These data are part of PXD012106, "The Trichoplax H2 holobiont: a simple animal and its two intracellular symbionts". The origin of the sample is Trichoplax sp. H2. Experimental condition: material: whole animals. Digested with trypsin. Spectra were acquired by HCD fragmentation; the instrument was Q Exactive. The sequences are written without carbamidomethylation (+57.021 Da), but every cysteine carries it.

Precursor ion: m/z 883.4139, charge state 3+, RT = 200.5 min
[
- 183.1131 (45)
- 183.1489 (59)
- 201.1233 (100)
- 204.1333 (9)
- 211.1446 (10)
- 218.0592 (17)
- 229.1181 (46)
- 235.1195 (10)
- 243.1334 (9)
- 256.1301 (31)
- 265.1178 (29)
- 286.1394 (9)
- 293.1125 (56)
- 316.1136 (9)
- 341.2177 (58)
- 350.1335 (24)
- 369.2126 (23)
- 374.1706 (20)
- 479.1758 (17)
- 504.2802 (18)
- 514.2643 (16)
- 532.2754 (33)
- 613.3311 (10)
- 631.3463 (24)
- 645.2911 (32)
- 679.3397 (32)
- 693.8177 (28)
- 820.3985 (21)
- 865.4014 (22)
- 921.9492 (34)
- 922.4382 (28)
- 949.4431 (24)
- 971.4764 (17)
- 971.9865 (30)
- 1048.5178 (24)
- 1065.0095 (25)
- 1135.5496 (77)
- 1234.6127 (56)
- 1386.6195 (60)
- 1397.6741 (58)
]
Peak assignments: 201.1233 -> a2, 204.1333 -> y2, 229.1181 -> b2, 256.1301 -> internal-PTG, 286.1394 -> internal-GEV, 316.1136 -> internal-EGE, 350.1335 -> internal-YEG, 374.1706 -> b3-H2O, 479.1758 -> internal-YEGE, 645.2911 -> y12++, 679.3397 -> y7, 693.8177 -> y13++, 865.4014 -> y16++, 921.9492 -> y17++, 922.4382 -> y9, 971.4764 -> y18++, 971.9865 -> y18++ isotope, 1386.6195 -> y13
Top candidate: EVYEGEVIELTPHETENPTGGYGK, probability 0.90
Modifications: none
Theoretical neutral mass: 2647.2290 Da
Mass error: -3.4 ppm
Intensity explained: 44%
Backbone bonds with an ion: 9 of 23
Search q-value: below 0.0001
Source protein: RuvB-like helicase (TRIADDRAFT_50758, B3S640)
Protein positions: 129-152
Stretches of unproven order: E1-V2, Y3-E6, E9-T11, H13-T15, E16-N17, P18-Y22, G23-K24